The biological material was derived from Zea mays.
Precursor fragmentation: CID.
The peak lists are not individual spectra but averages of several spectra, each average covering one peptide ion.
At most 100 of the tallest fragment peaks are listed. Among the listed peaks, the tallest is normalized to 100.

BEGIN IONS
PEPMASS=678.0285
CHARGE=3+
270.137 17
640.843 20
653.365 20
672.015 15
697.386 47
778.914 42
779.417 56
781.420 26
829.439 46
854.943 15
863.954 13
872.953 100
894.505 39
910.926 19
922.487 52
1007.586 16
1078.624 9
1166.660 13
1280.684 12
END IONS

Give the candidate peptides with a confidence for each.
* STVSTYLDSAILQHQLQK 99%

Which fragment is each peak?
872.953 y15++
779.417 y13++ 13C
922.487 y16++
697.386 y12++
829.439 y14++
778.914 y13++
894.505 y7+
781.420 y6+
640.843 y11++
653.365 y5+
1007.586 y8+
672.015 prec-H2O+++
863.954 y15-H2O++
1280.684 y11+
1078.624 y9+

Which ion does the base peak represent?
The ion y15++ gives the peak at m/z 872.953; it corresponds to the last 15 residues (STYLDSAILQHQLQK), charge 2+.

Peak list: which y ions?
y5, y6, y7, y8, y9, y11, y12, y13, y14, y15 and y16.

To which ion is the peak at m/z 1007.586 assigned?
You are looking at y8+ at m/z 1007.586, which corresponds to the last 8 residues (ILQHQLQK), charge 1+.